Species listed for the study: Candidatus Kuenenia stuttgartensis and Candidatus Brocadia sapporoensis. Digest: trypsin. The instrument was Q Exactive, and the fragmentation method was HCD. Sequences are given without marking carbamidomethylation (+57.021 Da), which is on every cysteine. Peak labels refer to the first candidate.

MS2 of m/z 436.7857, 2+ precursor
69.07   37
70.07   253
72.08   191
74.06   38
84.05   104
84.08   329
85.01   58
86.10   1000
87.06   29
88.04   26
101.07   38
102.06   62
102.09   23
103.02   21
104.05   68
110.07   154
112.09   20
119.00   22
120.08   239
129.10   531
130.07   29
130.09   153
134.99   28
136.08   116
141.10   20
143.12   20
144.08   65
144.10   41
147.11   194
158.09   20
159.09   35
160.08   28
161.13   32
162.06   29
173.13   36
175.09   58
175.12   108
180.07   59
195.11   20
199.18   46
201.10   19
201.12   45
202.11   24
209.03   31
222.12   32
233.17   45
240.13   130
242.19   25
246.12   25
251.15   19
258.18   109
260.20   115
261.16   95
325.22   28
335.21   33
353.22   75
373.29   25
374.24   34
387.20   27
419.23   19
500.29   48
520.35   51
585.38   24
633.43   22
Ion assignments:
86.10: L/I immonium
129.10: y1-H2O
84.08: K-NH3 immonium
120.08: F immonium
147.11: y1
130.09: y1-NH3
240.13: b2
260.20: y2
84.05: a1
261.16: int(IF)
353.22: b3
520.35: y4
500.29: b4
233.17: int(IF-CO)
101.07: Q immonium
374.24: int(IFI)
335.21: b3-H2O
222.12: b2-H2O
325.22: a3
242.19: y2-H2O
373.29: y3
633.43: y5
Candidate sequences:
1) [Gln->pyro-Glu]-QKIFILK (99%)
Modifications: cyclisation to pyroglutamate on the N-terminus | Elemental formula: C44H73N9O9 | Error: +4.3 ppm | Explained intensity: 61% | Cleavages seen: 5 of 6 | Protein: Globin-sensor domain-containing protein (KsCSTR_03340, Q1PXZ5) | Protein positions: 123-129 | Protein's organism: Kuenenia stuttgartiensis | Precursor neutral mass: 871.557 Da | Order not fixed by the main ion series: Q1-K2